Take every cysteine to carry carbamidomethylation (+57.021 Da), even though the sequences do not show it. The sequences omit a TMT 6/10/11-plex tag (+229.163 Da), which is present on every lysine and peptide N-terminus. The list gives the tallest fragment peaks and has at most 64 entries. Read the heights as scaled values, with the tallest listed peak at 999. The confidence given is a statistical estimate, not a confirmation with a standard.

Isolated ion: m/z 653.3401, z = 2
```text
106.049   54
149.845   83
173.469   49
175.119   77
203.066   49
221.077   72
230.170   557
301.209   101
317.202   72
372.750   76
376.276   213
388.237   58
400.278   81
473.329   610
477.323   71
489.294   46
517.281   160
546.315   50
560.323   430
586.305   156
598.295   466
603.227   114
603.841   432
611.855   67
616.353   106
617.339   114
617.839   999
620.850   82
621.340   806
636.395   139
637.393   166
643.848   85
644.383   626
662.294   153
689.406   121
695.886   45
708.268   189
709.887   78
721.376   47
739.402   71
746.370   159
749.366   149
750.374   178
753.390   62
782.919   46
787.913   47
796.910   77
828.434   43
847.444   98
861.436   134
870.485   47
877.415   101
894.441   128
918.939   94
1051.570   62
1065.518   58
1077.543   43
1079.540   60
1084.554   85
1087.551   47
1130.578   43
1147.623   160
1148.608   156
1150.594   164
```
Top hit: SLVDPEGGM(ox)R, strong, 90%
Chemical formula: C51[13C]4H93N14[15N]O19S
Calculated mass: 1304.6597 Da
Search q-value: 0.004
From protein: Zeta-carotene desaturase (CHLRE_07g314150v5, A8I647)
Peak labels:
175.119,y1+
662.294,y6+
317.202,b1+
644.383,b4+
870.485,b6+
598.295,y6-CH4SO+
621.340,parent-CH4SO++
230.170,tag ion

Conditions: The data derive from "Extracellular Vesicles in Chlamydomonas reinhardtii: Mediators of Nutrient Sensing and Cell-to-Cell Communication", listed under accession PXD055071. Organism(s): Chlamydomonas reinhardtii. Sample conditions: material: extracellular vesicles from culture medium. Proteins were subjected to digestion with trypsin. Instrument: Orbitrap Fusion (fragmentation by HCD).